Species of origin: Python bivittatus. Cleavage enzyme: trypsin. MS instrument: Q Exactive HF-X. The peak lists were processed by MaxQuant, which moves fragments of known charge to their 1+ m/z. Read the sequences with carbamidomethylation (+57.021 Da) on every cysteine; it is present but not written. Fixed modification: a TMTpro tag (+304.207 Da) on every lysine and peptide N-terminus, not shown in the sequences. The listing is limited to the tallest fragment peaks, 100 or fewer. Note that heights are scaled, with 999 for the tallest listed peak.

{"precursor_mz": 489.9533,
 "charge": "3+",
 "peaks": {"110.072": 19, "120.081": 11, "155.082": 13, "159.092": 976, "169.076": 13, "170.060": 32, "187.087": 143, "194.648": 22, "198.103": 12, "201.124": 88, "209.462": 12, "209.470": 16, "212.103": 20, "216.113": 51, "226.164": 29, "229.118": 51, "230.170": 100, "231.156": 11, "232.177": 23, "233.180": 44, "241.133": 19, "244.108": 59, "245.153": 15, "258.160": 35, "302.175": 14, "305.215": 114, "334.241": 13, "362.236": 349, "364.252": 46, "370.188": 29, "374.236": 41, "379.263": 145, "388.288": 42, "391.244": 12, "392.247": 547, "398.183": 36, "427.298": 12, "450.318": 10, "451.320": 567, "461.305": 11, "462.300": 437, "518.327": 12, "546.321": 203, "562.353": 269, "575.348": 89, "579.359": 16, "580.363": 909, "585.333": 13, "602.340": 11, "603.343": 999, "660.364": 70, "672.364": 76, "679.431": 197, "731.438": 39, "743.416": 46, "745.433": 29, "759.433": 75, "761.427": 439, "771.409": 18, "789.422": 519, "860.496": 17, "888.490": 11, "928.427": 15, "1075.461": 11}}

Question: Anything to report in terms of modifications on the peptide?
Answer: No modification to report.

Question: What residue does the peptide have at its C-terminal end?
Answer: Lysine (K)

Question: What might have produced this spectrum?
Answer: SPGGWVEK
Confidence: 99%
Other possibilities: none close

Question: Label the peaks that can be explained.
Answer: [(603.343, "b4"), (159.092, "imm W"), (580.363, "y2"), (451.320, "y1"), (392.247, "b1"), (789.422, "b5"), (761.427, "a5"), (562.353, "y2-H2O"), (546.321, "b3"), (679.431, "y3"), (305.215, "cleaved tag"), (575.348, "a4"), (201.124, "int VE-CO"), (244.108, "int GW"), (229.118, "int VE"), (216.113, "int GW-CO"), (364.252, "a1"), (398.183, "int PGGW"), (226.164, "y1 2+"), (212.103, "int PGG"), (771.409, "b5-H2O"), (860.496, "a6"), (155.082, "int PG"), (585.333, "b4-H2O"), (518.327, "a3"), (461.305, "a2"), (888.490, "b6")]

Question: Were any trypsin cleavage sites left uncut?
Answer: It has none.

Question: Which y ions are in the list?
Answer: y1, y2 and y3.